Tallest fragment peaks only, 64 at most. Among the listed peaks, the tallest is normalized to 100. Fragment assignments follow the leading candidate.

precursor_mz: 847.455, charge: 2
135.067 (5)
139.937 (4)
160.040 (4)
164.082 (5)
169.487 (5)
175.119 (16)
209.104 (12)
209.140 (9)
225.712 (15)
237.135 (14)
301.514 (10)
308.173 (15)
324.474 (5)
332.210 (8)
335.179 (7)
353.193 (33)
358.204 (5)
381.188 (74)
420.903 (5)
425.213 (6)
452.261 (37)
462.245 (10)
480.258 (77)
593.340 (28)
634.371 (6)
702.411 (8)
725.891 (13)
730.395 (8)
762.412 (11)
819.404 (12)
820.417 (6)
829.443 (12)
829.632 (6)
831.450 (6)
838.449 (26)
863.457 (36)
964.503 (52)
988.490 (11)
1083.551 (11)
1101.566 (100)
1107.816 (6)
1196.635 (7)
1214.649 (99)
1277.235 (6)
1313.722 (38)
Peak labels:
175.12: y1 +R
762.41: y8
863.46: y9 +T
964.50: y10 +T
1101.57: y11 +H
1214.65: y12 +L
1313.72: y13 +V
725.89: y14 2+ +H
381.19: b4
480.26: b5 +V
593.34: b6 +L
730.40: b7 +H
831.45: b8 +T
358.20: y3-NH3
1083.55: y11-H2O
1196.64: y12-H2O
462.25: b5-H2O
353.19: a4
452.26: a5
838.45: parent-H2O 2+
209.10: int. AH
209.14: int. HV-CO
237.14: int. HV
308.17: int. AHV
Call: ATAHVLHTTGTATGTVR
Confidence in the match: 0.99
Alternative assignments: nothing close
Molecular formula: C71H120N24O24 | Cleavages seen: 8 of 16 | Protein's organism: Streptomyces peucetius | Neutral mass: 1692.895 Da | Residues the ladder does not order: A1-A3, G10-V16

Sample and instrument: The sample analysed here came from Streptomyces peucetius subsp. caesius. Proteolysis: trypsin. Fragment spectra were generated by HCD and measured on Q Exactive HF.